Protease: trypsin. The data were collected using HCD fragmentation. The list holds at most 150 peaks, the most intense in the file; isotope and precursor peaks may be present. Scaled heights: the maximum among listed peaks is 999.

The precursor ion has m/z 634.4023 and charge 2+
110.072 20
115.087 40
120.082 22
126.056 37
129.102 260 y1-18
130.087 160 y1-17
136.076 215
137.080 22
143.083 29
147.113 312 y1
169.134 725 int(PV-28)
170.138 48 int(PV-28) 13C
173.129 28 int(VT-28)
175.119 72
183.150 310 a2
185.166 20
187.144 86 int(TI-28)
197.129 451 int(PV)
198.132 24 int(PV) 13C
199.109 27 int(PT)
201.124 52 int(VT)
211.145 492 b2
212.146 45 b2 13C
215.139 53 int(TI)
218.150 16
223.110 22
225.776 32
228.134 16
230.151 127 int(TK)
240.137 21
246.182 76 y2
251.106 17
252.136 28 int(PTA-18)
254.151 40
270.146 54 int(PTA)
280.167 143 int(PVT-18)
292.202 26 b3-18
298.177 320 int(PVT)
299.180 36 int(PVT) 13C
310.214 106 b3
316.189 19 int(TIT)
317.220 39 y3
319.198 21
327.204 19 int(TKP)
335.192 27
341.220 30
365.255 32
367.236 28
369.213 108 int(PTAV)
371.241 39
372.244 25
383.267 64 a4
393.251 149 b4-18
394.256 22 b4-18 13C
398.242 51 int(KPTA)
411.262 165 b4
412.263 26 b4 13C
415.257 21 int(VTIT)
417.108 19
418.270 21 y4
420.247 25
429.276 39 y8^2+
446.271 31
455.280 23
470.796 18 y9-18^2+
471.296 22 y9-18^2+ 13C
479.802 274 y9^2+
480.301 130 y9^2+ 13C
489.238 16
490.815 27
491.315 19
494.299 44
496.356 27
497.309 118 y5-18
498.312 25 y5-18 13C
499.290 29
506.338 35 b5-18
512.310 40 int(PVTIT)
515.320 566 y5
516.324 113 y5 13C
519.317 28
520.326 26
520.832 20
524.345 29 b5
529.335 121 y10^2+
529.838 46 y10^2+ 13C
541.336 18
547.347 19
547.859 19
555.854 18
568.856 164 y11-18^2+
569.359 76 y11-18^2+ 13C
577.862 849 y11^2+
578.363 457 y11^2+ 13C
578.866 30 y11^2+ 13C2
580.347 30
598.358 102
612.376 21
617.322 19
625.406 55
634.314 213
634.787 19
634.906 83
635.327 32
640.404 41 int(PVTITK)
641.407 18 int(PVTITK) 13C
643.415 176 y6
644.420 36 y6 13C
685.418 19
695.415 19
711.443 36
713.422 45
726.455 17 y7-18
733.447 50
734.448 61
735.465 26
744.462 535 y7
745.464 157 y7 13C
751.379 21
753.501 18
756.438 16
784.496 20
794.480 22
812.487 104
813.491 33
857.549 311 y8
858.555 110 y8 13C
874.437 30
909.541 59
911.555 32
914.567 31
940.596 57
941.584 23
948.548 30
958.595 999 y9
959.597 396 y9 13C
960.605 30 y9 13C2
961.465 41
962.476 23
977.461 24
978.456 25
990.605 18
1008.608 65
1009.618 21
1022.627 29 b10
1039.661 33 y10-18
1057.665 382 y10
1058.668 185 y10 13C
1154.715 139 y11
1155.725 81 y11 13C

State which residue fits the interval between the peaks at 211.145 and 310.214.
Spacing 99.069 -> valine (V), residue mass 99.068.

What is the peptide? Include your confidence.
IPVTITKPTAVK, very strong, 99%

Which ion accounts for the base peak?
m/z 958.595 corresponds to y9, i.e. the last 9 residues (TITKPTAVK), charge 1+.

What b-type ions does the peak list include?
b2, b3, b4, b5 and b10.

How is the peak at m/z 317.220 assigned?
You are looking at y3 at m/z 317.220, which corresponds to the last 3 residues (AVK), charge 1+.

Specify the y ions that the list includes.
y1, y2, y3, y4, y5, y6, y7, y8, y9, y10 and y11.